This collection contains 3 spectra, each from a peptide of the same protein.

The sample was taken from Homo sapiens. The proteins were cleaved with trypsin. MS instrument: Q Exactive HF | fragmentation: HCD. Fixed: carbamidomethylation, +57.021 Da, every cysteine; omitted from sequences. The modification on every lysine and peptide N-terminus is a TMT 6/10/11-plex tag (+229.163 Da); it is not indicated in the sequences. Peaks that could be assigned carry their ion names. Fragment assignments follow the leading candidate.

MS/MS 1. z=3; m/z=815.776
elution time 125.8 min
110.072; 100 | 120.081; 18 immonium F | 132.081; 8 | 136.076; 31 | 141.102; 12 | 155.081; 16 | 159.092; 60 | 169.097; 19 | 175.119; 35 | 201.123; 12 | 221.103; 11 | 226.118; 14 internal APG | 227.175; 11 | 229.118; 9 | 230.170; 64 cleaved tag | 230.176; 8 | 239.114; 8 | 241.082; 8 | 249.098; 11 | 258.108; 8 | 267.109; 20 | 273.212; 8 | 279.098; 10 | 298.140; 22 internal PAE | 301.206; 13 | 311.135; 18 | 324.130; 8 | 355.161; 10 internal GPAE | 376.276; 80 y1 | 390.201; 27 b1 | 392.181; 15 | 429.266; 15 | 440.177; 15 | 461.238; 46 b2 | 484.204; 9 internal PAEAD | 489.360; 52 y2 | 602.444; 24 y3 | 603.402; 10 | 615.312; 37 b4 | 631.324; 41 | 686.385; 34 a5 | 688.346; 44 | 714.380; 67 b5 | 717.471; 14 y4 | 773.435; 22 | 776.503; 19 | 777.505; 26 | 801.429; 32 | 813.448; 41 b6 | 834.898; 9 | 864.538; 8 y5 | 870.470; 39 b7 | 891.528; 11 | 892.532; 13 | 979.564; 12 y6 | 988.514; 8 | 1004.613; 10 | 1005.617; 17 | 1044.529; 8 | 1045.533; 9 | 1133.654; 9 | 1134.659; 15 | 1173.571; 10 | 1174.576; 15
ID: CAPGVVGPAEADIDFDIIK (near certain)

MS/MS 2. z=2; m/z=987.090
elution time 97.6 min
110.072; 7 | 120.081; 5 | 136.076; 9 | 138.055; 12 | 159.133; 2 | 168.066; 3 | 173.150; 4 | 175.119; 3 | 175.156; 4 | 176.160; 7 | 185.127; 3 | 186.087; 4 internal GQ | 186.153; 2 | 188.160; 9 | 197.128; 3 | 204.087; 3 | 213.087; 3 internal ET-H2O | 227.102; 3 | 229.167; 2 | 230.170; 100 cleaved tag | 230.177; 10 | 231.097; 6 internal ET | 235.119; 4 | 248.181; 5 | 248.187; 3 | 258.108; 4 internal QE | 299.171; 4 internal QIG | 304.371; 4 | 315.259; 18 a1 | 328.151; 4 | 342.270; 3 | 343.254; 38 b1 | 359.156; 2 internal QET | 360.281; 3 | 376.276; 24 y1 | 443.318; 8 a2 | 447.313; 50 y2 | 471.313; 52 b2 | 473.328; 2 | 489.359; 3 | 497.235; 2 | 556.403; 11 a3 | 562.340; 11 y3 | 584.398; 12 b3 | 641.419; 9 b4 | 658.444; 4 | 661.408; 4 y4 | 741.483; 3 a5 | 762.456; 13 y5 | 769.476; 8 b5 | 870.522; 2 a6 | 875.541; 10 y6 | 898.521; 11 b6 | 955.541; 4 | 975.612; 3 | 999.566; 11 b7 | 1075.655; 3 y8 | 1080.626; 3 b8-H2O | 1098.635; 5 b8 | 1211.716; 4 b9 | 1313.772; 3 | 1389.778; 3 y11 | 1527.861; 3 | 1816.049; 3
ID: IQIGQETVITVDAK (near certain)

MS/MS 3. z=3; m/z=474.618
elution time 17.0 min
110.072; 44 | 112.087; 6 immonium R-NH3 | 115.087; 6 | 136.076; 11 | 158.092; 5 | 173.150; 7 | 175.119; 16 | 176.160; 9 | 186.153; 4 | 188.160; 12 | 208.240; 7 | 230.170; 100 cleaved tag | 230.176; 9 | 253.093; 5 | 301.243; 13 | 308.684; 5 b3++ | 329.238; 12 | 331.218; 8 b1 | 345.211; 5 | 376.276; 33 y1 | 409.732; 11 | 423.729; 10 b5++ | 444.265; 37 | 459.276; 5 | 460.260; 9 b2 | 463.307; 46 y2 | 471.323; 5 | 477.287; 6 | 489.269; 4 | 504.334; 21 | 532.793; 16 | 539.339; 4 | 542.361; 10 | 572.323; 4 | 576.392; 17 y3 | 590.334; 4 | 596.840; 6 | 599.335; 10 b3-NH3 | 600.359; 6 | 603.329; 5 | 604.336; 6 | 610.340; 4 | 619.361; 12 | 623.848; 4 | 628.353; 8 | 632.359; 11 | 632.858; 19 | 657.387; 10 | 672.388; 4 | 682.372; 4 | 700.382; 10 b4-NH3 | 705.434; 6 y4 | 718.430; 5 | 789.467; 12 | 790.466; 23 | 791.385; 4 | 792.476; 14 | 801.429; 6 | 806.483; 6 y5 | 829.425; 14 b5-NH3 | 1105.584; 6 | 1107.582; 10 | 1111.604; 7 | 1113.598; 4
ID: TERTEISK (near certain)

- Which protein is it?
  Filamin-C (FLNC, Q14315).